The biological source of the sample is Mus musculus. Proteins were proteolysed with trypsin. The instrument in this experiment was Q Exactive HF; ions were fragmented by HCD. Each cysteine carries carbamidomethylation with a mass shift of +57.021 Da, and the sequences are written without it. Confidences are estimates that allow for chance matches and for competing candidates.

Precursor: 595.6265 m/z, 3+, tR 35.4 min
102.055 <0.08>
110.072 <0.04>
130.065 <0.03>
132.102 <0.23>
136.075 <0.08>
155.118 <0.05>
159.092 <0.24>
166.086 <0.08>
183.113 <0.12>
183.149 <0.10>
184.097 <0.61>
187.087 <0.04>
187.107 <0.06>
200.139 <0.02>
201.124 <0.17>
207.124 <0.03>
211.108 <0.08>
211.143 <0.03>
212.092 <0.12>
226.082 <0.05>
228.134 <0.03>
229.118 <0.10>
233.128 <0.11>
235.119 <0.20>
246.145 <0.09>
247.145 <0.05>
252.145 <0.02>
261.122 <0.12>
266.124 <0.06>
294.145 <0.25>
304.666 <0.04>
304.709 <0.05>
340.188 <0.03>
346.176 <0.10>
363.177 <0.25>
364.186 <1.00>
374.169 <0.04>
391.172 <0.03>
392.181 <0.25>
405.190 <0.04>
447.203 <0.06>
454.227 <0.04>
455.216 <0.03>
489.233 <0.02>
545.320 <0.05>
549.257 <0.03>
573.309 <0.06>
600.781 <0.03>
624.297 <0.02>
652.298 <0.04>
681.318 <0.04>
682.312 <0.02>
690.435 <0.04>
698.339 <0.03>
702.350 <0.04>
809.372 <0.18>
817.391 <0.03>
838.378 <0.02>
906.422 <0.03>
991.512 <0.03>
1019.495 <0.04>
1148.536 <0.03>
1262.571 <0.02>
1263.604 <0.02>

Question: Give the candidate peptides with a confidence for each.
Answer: K[+100.0160]YPYWPHQPIENL
Match confidence: almost certain
Could also be: n/a

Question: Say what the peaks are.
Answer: 102.06 immonium E, 110.07 immonium H, 132.10 y1, 136.08 immonium Y, 159.09 immonium W, 201.12 a1, 228.13 y2-H2O, 229.12 y2-NH3, 246.15 y2, 340.19 int. PIE, 363.18 int. PHQ, 364.19 a2, 374.17 b2-H2O, 392.18 b2, 447.20 int. PYW, 454.23 int. PIEN, 489.23 b3, 549.26 int. WPHQ, 600.78 b8++, 652.30 b4, 681.32 int. PYWPH, 809.37 int. PYWPHQ, 838.38 b5

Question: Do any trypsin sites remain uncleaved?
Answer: None.

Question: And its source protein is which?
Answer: ATP synthase peripheral stalk subunit d, mitochondrial (Atp5pd, Q9DCX2), residues 149 to 161.